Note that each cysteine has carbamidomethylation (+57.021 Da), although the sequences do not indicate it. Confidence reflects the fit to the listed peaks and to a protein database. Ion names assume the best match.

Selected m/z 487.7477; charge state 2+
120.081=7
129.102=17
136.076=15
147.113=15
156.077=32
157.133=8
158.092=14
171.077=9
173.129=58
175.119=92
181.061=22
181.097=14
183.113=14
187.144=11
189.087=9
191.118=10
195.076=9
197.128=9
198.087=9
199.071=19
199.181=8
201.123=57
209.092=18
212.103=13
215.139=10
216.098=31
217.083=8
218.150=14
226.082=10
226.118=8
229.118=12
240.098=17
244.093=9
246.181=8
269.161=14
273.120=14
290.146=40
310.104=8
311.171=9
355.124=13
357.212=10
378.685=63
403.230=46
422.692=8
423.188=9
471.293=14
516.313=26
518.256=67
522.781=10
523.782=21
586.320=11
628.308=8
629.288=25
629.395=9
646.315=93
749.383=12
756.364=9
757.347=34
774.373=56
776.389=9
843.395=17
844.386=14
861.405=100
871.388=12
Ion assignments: y7 (861.41), y5 (646.32), y1 (175.12), y4 (518.26), y6-H2O 2+ (378.69), a2 (173.13), b2 (201.12), y6 (774.37), y3 (403.23), y2 (290.15), y6-NH3 (757.35), SQ internal (216.10), y5-NH3 (629.29), y7-H2O (843.40), y2-NH3 (273.12), y7-NH3 (844.39), y1-NH3 (158.09), b2-H2O (183.11), DI internal (229.12), b3-H2O (311.17), y6-H2O (756.36), QD internal (244.09), SQ-H2O internal (198.09), y7-NH3 2+ (422.69), y5-H2O (628.31)
Likeliest peptide: LSQQDIDR - 99%
Mass error: -2.1 ppm
Intensity explained: 64%
Backbone bonds with an ion: 7 of 7
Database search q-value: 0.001
Species: Mytilus galloprovincialis
Observed mass: 973.481 Da
Order taken from the database: none

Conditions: The sample was prepared from Mytilus galloprovincialis. Marine mussels were exposed for 3 days to benzo[a]pyrene, fullerene (nC60) or mixtures of benzo[a]pyrene with 1 mg/L nC60, against a DMSO vehicle control, to study the interaction of the two contaminants. Label-free shotgun proteomics of digestive gland tissue (3 pooled mussels per replicate) was used alongside DNA damage biomarkers and chemical uptake measurements. The sample: material: digestive gland. The proteins underwent trypsin digestion. Acquisition was done on LTQ Orbitrap Velos.